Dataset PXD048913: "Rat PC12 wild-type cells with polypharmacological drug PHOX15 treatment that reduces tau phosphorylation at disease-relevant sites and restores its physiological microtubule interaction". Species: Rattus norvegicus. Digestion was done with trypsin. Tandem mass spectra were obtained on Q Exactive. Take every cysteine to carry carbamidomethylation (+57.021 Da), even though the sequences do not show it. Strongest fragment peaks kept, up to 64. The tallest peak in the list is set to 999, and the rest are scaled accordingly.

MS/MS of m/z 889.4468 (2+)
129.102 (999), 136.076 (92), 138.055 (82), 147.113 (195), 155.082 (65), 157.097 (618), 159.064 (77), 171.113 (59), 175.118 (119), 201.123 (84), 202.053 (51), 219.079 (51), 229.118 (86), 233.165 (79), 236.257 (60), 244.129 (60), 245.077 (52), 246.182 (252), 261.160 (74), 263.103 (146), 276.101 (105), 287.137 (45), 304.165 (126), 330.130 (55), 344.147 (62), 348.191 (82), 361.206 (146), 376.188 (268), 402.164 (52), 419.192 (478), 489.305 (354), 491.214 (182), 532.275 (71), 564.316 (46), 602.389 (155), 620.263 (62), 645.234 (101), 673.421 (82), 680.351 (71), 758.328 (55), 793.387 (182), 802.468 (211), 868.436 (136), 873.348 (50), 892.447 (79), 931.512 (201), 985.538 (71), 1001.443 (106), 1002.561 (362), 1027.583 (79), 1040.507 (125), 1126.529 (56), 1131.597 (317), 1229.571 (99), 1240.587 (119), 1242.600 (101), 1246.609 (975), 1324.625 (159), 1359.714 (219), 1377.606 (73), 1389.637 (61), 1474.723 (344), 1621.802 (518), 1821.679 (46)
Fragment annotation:
y1	147.113
y2	246.182
y3	361.206
y4	489.305
y5	602.389
y6	673.421
y7	802.468
y8	931.512
y9	1002.561
y10	1131.597
y11	1246.609
y12	1359.714
y12^2	680.351
y13	1474.723
y14	1621.802
b1	157.097
b2	304.165
b3	419.192
b4	532.275
y9-NH3	985.538
y11-NH3	1229.571
b6-H2O	758.328
a1	129.102
DI-CO internal	201.123
DI internal	229.118
KD internal	244.129
DE internal	245.077
FD internal	263.103
EAE internal	330.130
DID internal	344.147
FDI internal	376.188
FDID internal	491.214
Match: (carb)-IFDIDEAEEAIKDVK (0.85) or none of these (0.15)
Chemical formula: C78H124N18O29
Intensity explained: 75%
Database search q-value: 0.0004
Neutral mass: 1776.879 Da